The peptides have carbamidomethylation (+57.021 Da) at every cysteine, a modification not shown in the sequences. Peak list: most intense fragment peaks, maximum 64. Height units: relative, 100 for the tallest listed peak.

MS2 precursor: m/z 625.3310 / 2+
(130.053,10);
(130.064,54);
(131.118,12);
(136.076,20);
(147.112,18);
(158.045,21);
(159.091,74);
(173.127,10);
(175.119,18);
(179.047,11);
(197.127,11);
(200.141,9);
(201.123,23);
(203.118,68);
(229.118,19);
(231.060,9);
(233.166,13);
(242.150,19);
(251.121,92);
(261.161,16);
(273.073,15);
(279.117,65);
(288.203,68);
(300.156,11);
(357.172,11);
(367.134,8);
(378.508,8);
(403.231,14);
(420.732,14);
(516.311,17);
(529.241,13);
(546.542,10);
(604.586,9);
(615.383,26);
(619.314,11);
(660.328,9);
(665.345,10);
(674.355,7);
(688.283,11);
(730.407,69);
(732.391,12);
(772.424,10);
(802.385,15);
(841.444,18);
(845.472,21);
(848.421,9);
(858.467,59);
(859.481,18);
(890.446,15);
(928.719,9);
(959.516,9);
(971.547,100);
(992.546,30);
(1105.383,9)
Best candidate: FMLQDVLDLR [50%] or FMLQDVIDLR [50%]
These differ only by I and L, which have the same mass.
Neutral mass: 1248.647 Da
Fragment matches (first sequence): 175.119 [y1 +R]; 288.203 [y2 +L]; 403.231 [y3 +D]; 516.311 [y4 +L]; 615.383 [y5 +V]; 730.407 [y6 +D]; 858.467 [y7 +Q]; 971.547 [y8 +L]; 279.117 [b2 +FM]; 841.444 [y7-NH3]; 420.732 [y7-H2O++]; 251.121 [a2]; 201.123 [internal-LD-CO]; 229.118 [internal-LD]; 242.150 [internal-LQ]

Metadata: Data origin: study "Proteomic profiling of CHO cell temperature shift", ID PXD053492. Sample organism: Cricetulus griseus. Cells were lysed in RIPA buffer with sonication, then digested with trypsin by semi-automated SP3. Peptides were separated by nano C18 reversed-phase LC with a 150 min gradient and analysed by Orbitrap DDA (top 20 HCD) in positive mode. Experimental condition: strain: CHO-K1 (monoclonal antibody producing); material: cells; medium: SFM-II; treatment: temperature shift to 31 °C. Cleavage enzyme: trypsin. MS/MS on Orbitrap Eclipse, fragmentation by HCD.